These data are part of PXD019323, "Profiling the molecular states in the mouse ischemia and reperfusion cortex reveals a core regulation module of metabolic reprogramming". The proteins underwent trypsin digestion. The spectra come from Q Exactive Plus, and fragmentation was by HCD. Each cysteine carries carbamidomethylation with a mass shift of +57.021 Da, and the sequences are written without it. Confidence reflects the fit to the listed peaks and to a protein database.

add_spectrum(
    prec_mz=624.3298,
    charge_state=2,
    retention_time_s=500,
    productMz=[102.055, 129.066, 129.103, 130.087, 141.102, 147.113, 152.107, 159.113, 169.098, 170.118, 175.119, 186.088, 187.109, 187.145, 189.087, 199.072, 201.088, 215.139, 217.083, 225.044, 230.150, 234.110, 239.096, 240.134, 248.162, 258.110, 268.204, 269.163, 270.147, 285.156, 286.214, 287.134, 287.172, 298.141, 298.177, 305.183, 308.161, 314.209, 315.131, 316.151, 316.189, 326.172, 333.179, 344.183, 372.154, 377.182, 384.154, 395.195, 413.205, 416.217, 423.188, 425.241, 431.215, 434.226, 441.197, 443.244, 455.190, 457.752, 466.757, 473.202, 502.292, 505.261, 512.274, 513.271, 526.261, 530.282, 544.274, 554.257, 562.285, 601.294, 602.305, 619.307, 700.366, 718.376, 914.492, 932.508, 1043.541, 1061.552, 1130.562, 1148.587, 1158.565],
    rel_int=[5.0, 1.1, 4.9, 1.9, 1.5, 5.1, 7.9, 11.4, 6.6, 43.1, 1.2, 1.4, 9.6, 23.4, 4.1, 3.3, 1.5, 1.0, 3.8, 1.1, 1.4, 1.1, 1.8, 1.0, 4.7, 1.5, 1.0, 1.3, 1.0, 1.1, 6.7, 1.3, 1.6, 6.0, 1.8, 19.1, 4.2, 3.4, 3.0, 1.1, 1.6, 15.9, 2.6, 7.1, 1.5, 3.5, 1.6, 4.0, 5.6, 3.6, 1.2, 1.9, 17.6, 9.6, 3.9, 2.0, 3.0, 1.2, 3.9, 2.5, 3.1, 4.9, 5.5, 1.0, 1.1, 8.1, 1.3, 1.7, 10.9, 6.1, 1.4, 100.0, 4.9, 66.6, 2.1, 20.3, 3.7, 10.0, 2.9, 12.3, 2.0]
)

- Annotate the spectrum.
  147.113,y1+
248.162,y2+
305.183,y3+
434.226,y4+
505.261,y5+
562.285,y6+
619.307,y7+
718.376,y8+
932.508,y9+
466.757,y9++
1061.552,y10+
1148.587,y11+
187.109,b2+
316.151,b3+
530.282,b4+
129.103,y1-H2O+
130.087,y1-NH3+
230.150,y2-H2O+
287.172,y3-H2O+
416.217,y4-H2O+
544.274,y6-H2O+
601.294,y7-H2O+
700.366,y8-H2O+
914.492,y9-H2O+
457.752,y9-H2O++
1043.541,y10-H2O+
1130.562,y11-H2O+
169.098,b2-H2O+
298.141,b3-H2O+
512.274,b4-H2O+
159.113,a2+
502.292,a4+
129.066,int(GA)
186.088,int(GGA)
189.087,int(SE-CO)
199.072,int(SE-H2O)
201.088,int(AE)
217.083,int(SE)
258.110,int(GAE)
285.156,int(VGGA)
286.214,int(K(+86.04)V-CO)
314.209,int(K(+86.04)V)
315.131,int(GGAE)
316.189,int(EK(+86.04)-CO)
326.172,int(EK(+86.04)-H2O)
344.183,int(EK(+86.04))
413.205,int(SEK(+86.04)-H2O)
431.215,int(SEK(+86.04))
102.055,immonium E

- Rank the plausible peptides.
  VSEK(+86.04)VGGAEGTK
Match confidence: very likely

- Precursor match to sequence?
  We calculate m/z 624.3275, so the error is +3.6 ppm.